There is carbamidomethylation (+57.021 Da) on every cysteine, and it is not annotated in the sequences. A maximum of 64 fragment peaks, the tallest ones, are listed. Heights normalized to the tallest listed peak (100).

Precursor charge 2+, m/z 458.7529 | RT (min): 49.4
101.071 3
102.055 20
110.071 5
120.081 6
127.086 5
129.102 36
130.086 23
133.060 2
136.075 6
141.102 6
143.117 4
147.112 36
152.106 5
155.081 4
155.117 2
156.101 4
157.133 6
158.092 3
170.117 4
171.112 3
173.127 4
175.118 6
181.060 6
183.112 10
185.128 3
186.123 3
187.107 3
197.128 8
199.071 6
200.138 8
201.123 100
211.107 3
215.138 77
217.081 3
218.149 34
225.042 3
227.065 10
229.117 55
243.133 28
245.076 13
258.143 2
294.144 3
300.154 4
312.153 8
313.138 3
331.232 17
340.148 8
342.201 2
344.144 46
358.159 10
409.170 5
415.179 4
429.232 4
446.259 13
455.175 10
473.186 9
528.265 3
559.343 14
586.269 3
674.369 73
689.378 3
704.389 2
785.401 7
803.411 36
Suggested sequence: LEDIDLAK (99%)
Theoretical neutral mass: 915.4913 Da
Matched intensity: 82%
Backbone bonds with an ion: 7 of 7
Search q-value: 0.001
Residues the ladder does not order: none
Matched peaks:
102.055 → imm(E)
129.102 → y1-H2O
130.086 → y1-NH3
147.112 → y1
157.133 → internal LA-CO
185.128 → internal LA
200.138 → y2-H2O
201.123 → y2-NH3
215.138 → a2
217.081 → internal ED-CO
218.149 → y2
227.065 → internal ED-H2O
229.117 → internal DI
243.133 → b2
245.076 → internal ED
300.154 → internal DLA
331.232 → y3
340.148 → b3-H2O
342.201 → internal IDL
344.144 → internal DID
358.159 → b3
429.232 → y4-NH3
446.259 → y4
473.186 → internal EDID
559.343 → y5
586.269 → b5
674.369 → y6
785.401 → y7-H2O
803.411 → y7

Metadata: Material from Brugia malayi was analysed. Experimental condition: material: microfilariae; time: microfilariae; treatment: PNGase F deglycosylation in 18O water; extract: total tryptic peptides (no enrichment). Protein digestion was performed with trypsin. Spectra were recorded on Q Exactive using HCD fragmentation.